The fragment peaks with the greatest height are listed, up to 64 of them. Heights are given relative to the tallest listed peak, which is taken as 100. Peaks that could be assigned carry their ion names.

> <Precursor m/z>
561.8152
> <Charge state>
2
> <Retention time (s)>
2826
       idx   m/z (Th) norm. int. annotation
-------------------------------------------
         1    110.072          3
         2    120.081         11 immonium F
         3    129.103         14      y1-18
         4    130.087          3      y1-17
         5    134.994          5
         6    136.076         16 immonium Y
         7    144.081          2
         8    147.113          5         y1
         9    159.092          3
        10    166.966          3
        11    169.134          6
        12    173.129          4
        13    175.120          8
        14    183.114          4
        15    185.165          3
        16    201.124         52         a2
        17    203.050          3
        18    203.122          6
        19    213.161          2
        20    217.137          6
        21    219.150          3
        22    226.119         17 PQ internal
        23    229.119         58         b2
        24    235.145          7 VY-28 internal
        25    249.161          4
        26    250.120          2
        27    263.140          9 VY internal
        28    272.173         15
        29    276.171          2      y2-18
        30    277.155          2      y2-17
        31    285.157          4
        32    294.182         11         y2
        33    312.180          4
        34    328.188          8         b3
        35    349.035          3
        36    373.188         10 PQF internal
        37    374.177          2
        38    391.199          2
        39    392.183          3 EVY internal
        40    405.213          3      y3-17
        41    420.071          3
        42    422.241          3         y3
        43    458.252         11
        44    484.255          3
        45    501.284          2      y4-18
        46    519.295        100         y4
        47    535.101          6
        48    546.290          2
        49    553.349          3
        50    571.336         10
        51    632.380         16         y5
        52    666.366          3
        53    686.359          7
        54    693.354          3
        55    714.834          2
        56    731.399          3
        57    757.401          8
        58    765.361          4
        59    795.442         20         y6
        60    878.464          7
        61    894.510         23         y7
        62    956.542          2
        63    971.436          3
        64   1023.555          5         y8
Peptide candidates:
* VEVYIPQFK	99%
Modified residues: none; Monoisotopic mass: 1121.6121 Da; Intensity explained: 69%; Backbone bonds with an ion: 8 of 8; Residues whose order the peaks leave open: none

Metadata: Sample: Homo sapiens. The experiment used HCD for fragmentation.